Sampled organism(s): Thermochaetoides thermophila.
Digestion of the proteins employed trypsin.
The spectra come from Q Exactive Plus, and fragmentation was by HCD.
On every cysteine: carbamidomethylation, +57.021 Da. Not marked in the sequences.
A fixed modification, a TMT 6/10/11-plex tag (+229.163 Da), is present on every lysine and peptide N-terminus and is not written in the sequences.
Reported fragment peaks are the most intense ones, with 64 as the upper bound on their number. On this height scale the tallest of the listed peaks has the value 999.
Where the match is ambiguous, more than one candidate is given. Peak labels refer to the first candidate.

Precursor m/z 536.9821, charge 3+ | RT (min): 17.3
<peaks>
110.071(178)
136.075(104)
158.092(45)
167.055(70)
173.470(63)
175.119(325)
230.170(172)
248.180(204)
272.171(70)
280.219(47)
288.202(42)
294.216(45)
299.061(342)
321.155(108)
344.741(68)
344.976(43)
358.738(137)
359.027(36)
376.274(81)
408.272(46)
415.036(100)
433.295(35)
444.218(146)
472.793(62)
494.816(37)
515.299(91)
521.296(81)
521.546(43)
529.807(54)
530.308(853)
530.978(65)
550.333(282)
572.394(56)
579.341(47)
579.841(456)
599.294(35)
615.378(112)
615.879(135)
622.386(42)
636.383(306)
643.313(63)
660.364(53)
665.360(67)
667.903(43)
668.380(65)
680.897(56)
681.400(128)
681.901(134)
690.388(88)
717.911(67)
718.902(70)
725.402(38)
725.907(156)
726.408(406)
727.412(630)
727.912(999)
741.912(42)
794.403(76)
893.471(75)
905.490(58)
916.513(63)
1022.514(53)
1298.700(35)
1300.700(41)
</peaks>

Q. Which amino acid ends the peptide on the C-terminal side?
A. R, that is, arginine.

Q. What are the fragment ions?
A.
imm Y	136.08
y1-NH3	158.09
y1	175.12
whole tag	230.17
b1++	294.22
y2-NH3	321.16
b2++	358.74
b3++	408.27
b4++	472.79
b5-H2O++	521.30
b5++	530.31
parent-H2O+++	530.98
y4	550.33
b6++	579.84
b7++	636.38
y5	665.36
b8++	717.91
y6	794.40
y7	893.47
y8	1022.51

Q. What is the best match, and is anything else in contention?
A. {"KEVEDVIYR": "near certain"}

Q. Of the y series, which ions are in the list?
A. y1, y4, y5, y6, y7 and y8.